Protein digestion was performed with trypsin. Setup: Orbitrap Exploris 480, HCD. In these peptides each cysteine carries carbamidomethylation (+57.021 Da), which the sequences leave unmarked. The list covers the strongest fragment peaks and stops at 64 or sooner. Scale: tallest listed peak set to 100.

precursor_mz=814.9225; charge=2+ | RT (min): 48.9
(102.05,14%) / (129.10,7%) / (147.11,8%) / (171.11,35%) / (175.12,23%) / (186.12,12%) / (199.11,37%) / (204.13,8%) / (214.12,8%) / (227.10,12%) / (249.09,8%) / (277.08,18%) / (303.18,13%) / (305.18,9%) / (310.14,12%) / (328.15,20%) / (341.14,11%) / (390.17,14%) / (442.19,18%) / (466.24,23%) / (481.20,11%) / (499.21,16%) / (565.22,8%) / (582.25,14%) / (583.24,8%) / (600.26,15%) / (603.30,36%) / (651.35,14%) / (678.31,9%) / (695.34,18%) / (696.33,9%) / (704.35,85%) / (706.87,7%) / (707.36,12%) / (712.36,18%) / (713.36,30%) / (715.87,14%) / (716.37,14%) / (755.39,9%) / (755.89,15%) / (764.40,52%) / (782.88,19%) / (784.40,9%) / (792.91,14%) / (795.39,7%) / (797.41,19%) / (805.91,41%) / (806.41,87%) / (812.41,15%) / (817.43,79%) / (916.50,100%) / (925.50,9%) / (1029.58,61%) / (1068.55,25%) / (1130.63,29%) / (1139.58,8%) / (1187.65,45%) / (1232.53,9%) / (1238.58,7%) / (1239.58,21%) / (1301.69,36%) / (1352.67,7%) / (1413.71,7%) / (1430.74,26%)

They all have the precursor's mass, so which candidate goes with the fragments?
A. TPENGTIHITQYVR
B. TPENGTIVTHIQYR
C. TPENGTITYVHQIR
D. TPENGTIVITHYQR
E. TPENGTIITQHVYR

The answer is TPENGTIVITHYQR, option D. Matching the b and y ions to the spectrum gives 16 for A, 20 for B, 16 for C, 22 for D and 16 for E.

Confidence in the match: 99%
Labelled peaks:
- y1, 175.12
- y2, 303.18
- y3, 466.24
- y4, 603.30
- y5, 704.35
- y6, 817.43
- y7, 916.50
- y8, 1029.58
- y9, 1130.63
- y10, 1187.65
- y11, 1301.69
- y11^2+, 651.35
- y12, 1430.74
- y12^2+, 715.87
- y13^2+, 764.40
- b2, 199.11
- b3, 328.15
- b4, 442.19
- b5, 499.21
- b6, 600.26
- b8, 812.41
- b9, 925.50
- y12-17, 1413.71
- y12-18^2+, 706.87
- y13-18^2+, 755.39
- y13-17^2+, 755.89
- b3-18, 310.14
- b5-18, 481.20
- b6-18, 582.25
- b7-18, 695.34
- b8-17, 795.39
- a2, 171.11
- parent-18^2+, 805.91
- parent-17^2+, 806.41
- PE internal, 227.10
- PEN internal, 341.14
- immonium E, 102.05
- y12^2+ 13C, 716.37
Probably co-isolated: M[Oxidation]EISNTSHPFYTGK, 2+, precursor 814.36. Ions: y1 147.11, y2 204.13, b2 277.08, y3 305.18, b3 390.17, y6 712.36, y11 1238.58